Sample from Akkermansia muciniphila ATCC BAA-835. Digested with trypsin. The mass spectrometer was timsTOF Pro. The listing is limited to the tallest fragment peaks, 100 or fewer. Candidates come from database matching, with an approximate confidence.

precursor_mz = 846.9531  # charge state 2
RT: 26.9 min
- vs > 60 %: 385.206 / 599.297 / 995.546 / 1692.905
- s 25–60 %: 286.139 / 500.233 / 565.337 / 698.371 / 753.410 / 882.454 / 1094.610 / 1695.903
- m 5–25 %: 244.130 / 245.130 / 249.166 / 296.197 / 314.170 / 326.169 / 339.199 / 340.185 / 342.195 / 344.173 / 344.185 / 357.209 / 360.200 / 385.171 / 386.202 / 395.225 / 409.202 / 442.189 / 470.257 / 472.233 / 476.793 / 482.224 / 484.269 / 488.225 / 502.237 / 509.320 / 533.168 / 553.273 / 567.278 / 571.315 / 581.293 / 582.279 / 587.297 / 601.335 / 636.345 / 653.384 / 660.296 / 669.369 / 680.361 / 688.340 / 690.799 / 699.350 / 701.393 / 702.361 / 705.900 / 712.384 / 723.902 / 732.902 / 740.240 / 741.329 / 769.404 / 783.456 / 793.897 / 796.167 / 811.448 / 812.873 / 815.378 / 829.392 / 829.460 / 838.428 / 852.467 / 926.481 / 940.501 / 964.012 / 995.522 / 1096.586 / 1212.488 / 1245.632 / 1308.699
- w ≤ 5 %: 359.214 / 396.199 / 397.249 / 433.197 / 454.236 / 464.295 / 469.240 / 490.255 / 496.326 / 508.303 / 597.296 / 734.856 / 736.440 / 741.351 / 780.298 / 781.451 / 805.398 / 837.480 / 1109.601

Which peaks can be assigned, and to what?
395.225	y3 +FTK
508.303	y4 +L
565.337	y5 +G
753.410	y7 +ST
882.454	y8 +E
995.546	y9 +L
1094.610	y10 +V
1308.699	y12 +DV
732.902	y14(2+) +GV
286.139	b3 +DLG
385.206	b4 +V
500.233	b5 +D
599.297	b6 +V
698.371	b7 +V
811.448	b8 +L
940.501	b9 +E
723.902	y14-H2O(2+)
482.224	b5-H2O
581.293	b6-H2O
680.361	b7-H2O
783.456	a8
838.428	parent-NH3(2+)
1692.905	parent
314.170	VDV internal

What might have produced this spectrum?
1. DLGVDVVLESTGLFTK - confident

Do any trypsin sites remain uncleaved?
None were missed.

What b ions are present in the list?
b3, b4, b5, b6, b7, b8 and b9.

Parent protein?
Glyceraldehyde-3-phosphate dehydrogenase (Amuc_1417, B2UKW7), residues 86 to 101.